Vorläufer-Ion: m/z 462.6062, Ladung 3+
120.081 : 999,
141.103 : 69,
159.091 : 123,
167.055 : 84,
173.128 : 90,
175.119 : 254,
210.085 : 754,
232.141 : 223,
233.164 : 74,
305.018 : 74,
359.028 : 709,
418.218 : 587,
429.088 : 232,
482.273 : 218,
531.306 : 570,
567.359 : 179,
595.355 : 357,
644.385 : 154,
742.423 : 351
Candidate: ERPVIFILWGR [0.99]
Modified residues: none
Molecular formula: C67H104N18O14
Calculated mass: 1384.7979 Da
Precursor error: -0.8 ppm
Cleavages seen: 7 of 10
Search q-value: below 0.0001
Species: Bacillus subtilis
Precursor neutral mass: 1384.797 Da
Fragment ions: 120.081: imm. F | 159.091: imm. W | 175.119: y1 | 232.141: y2 | 418.218: y3 | 482.273: b4 | 531.306: y4 | 567.359: a5 | 595.355: b5 | 644.385: y5 | 742.423: b6

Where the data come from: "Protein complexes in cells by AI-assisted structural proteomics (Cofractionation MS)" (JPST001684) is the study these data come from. The sample material stems from Bacillus subtilis subsp. subtilis str. 168. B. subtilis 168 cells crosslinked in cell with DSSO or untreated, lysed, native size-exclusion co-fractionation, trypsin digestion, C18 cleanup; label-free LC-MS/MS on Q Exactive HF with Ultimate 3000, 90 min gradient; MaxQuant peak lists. Recorded for this sample: strain: 168. The proteins had been digested by trypsin.